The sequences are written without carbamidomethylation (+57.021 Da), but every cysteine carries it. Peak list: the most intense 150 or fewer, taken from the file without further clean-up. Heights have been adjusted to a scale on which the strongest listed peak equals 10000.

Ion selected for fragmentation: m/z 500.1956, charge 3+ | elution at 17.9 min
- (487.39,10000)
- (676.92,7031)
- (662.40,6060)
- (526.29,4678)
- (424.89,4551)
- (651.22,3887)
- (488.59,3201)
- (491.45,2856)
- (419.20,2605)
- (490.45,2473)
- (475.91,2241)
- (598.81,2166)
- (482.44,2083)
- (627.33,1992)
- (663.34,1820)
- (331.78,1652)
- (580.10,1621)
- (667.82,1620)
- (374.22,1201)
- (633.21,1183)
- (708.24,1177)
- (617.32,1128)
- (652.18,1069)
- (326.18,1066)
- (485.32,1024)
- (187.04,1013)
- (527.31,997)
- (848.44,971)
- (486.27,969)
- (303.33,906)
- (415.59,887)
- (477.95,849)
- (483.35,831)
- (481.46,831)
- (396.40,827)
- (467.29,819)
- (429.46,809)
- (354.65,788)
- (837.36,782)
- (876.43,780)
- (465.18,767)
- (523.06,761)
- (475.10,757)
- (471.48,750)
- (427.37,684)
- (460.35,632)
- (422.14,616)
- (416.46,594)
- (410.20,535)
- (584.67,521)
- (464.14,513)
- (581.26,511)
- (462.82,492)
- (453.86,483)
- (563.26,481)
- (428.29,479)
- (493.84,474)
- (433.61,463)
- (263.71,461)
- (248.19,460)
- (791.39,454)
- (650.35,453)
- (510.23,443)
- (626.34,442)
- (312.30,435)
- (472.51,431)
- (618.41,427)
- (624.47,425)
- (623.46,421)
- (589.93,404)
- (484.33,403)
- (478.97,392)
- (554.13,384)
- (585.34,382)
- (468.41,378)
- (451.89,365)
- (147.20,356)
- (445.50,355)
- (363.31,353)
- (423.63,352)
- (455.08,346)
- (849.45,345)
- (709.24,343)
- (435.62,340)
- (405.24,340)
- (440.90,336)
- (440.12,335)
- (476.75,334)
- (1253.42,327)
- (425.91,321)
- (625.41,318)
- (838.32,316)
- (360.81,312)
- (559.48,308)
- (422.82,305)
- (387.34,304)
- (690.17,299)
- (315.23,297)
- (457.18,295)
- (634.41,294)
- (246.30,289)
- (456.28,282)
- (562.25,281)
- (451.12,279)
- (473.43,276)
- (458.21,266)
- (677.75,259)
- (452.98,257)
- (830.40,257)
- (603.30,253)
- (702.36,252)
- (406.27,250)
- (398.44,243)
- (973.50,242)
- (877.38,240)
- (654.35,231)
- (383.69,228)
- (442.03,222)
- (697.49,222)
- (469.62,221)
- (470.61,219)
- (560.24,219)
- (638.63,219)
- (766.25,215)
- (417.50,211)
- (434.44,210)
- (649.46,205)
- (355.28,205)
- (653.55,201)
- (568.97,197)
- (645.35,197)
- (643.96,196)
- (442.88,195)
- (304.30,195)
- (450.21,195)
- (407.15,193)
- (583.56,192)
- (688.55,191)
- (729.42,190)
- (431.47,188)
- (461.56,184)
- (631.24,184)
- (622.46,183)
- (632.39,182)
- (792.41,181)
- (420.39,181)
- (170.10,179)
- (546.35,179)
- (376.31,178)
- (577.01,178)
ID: SCDCGAGECQAGVK (prob. 99%)
Chemical formula: C55H91N19O24S3; Calculated mass: 1497.5646 Da; Precursor mass error: +0.2 ppm; Intensity explained: 44%; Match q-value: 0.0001; Measured neutral mass: 1497.565 Da
Fragment annotation:
  147.20 y1
  246.30 y2
  303.33 y3
  374.22 y4
  662.40 y6
  331.78 y6^2+
  791.39 y7
  396.40 y7^2+
  848.44 y8
  424.89 y8^2+
  248.19 b2
  523.06 b4
  580.10 b5
  651.22 b6
  326.18 b6^2+
  708.24 b7
  837.36 b8
  419.20 b8^2+
  598.81 b11^2+
  1253.42 b12
  627.33 b12^2+
  676.92 b13^2+
  485.32 y5-17
  617.32 y12-18^2+
  633.21 b6-18
  490.45 b9-18^2+
  667.82 b13-18^2+
  581.26 b5 isotope
  652.18 b6 isotope
  663.34 y6 isotope
  709.24 b7 isotope
  792.41 y7 isotope
  838.32 b8 isotope
  849.45 y8 isotope

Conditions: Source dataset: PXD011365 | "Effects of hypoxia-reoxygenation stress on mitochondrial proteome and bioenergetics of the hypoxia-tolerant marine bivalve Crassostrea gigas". organism=Magallana gigas. The enzyme used for digestion was trypsin. Which fragmentation method? CID. The fragment scans are low resolution (about ±0.5 m/z).